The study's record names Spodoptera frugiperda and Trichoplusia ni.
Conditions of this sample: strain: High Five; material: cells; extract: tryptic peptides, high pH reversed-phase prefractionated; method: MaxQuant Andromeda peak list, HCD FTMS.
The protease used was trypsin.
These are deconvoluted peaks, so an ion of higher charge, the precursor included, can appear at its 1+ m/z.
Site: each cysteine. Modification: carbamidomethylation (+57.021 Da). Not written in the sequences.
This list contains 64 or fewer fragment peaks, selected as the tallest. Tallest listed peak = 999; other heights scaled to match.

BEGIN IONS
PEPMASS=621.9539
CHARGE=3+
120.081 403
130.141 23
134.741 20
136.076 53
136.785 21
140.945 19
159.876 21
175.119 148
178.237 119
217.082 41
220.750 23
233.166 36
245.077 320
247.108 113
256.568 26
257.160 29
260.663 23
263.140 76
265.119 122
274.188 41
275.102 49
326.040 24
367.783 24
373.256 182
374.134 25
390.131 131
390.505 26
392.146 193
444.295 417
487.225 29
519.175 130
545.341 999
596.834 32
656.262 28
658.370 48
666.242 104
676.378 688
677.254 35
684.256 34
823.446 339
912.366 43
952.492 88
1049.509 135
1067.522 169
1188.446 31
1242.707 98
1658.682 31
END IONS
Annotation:
- y1, 175.12
- y2, 274.19
- y3, 373.26
- y4, 444.30
- y5, 545.34
- y6, 676.38
- y7, 823.45
- y8, 952.49
- y9, 1067.52
- b5, 684.26
- b7, 912.37
- y2-NH3, 257.16
- y6-H2O, 658.37
- y9-H2O, 1049.51
- b2-H2O, 275.10
- b3-H2O, 390.13
- b4-H2O, 519.18
- b5-H2O, 666.24
- a2, 265.12
- internal-DE-CO, 217.08
- internal-DE, 245.08
- internal-DEF-H2O, 374.13
- internal-DEF, 392.15
- imm(F), 120.08
- imm(Y), 136.08
Suggested sequence: EYDEFIDEFMTAVVR (0.99)
Mods: none; Molecular formula: C84H122N18O28S; Calculated monoisotopic mass: 1862.8397 Da; Precursor mass error: +0.1 ppm; Backbone bonds with an ion: 10 of 14; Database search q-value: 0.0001; Species: Trichoplusia ni; Observed mass: 1862.840 Da; Residues whose order the peaks leave open: E1-F5